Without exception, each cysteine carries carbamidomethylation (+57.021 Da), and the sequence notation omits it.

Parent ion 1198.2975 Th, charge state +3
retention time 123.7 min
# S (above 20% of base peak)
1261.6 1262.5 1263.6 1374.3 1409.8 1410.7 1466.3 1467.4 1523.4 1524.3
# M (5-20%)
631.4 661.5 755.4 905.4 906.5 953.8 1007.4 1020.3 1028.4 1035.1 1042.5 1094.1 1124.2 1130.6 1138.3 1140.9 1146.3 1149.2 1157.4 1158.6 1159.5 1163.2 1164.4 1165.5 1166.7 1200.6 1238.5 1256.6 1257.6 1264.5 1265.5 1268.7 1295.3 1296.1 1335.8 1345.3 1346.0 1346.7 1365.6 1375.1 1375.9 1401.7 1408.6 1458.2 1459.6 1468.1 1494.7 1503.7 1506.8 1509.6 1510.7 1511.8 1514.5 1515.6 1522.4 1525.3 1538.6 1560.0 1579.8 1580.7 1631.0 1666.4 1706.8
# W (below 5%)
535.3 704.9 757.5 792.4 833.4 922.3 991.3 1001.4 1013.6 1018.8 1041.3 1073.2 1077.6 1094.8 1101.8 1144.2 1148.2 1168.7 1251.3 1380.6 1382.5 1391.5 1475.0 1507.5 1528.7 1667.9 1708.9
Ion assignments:
m/z 535.3: y4
m/z 792.4: y6
m/z 905.4: y7
m/z 906.5: y7 isotope
m/z 1028.4: y18^2+
m/z 1042.5: b20^2+
m/z 1077.6: y9
m/z 1164.4: y10
m/z 1165.5: y10 isotope
m/z 1166.7: b22^2+
m/z 1261.6: y11
m/z 1262.5: y11 isotope
m/z 1295.3: y23^2+
m/z 1374.3: y25^2+
m/z 1408.6: y12
m/z 1409.8: y26^2+
m/z 1458.2: y27-17^2+ or y27-18^2+
m/z 1509.6: y13
m/z 1510.7: a15
m/z 1523.4: y28^2+
m/z 1538.6: b15
m/z 1579.8: y29^2+
m/z 1706.8: b32^2+
Putative peptide: VYATILNAGTNTDGFK[Label:2H(4)]EQGVTFPSGDIQEQLIR[Label:13C(6)]
Confidence: firm, 99%
Other possibilities: nothing close
Modified residues: a SILAC label on K16 and a heavy SILAC label on R33 | Molecular formula: C152[13C]6H244[2H]4N42O53 | Monoisotopic mass: 3591.8454 Da | Error: +7.0 ppm | Explained intensity: 42% | Backbone bonds with an ion: 15 of 32 | Source protein: Fatty acid synthase (FASN, P49327) | Measured neutral mass: 3591.871 Da | Stretches of unproven order: V1-T4, L6-N7, G9-T10, N11-F15, K16-V20, G25-D26, Q28-E29, Q30-I32

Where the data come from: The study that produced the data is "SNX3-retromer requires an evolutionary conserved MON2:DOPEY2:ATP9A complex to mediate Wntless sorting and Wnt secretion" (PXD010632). The biological source of the sample is Homo sapiens. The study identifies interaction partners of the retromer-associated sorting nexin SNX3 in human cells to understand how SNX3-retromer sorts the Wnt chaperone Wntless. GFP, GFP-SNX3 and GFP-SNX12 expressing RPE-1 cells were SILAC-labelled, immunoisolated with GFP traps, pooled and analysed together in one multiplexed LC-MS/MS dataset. Recorded for this sample: strain: RPE-1; material: cell lysate; extract: GFP nanotrap immunoprecipitation; silac channels: GFP (light), GFP-SNX3 (medium), GFP-SNX12 (heavy). The protease used was trypsin. Tandem mass spectra were obtained on LTQ Orbitrap Velos by means of CID fragmentation. Fragment m/z values are accurate only to about 0.5.